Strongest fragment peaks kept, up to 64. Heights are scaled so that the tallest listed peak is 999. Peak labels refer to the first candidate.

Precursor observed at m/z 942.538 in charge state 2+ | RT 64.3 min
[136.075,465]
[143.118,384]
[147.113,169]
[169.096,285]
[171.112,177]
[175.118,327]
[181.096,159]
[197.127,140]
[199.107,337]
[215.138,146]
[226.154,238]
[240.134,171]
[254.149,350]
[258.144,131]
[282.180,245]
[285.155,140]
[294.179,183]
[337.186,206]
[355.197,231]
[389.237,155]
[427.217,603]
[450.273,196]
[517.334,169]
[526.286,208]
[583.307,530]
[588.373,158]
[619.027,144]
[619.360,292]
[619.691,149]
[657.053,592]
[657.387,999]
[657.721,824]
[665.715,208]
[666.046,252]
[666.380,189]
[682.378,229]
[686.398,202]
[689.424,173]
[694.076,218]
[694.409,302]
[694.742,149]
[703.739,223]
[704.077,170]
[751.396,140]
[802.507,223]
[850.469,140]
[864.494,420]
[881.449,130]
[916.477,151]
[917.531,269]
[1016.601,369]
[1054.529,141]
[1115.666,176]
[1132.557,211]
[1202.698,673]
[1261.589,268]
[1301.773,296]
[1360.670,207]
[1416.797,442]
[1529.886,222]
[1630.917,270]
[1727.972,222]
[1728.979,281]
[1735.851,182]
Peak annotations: 147.113 (y1) | 389.237 (y3) | 517.334 (y4) | 588.373 (y5) | 689.424 (y6) | 802.507 (y7) | 917.531 (y8) | 1016.601 (y9) | 1115.666 (y10) | 1202.698 (y11) | 1301.773 (y12) | 1416.797 (y13) | 1529.886 (y14) | 1630.917 (y15) | 1727.972 (y16) | 864.494 (y16 2+) | 254.149 (b2) | 355.197 (b3) | 583.307 (b5) | 682.378 (b6) | 258.144 (y2-H2O) | 337.186 (b3-H2O) | 450.273 (b4-H2O) | 751.396 (b7-H2O) | 850.469 (b8-H2O) | 226.154 (a2) | 427.217 (internal-PTID) | 526.286 (internal-PTIDV) | 1728.979 (y16 isotope)
Best hit: [+57.0215]-VPTIDVSVVDLTAKLEK (prob. 80%) / something unlisted (prob. 20%)

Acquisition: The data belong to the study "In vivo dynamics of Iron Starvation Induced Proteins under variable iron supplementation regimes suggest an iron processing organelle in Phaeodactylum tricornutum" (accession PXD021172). Derived from Phaeodactylum tricornutum. The sample: material: cells. Peptides were generated by digestion with trypsin. The instrument used was Q Exactive Plus.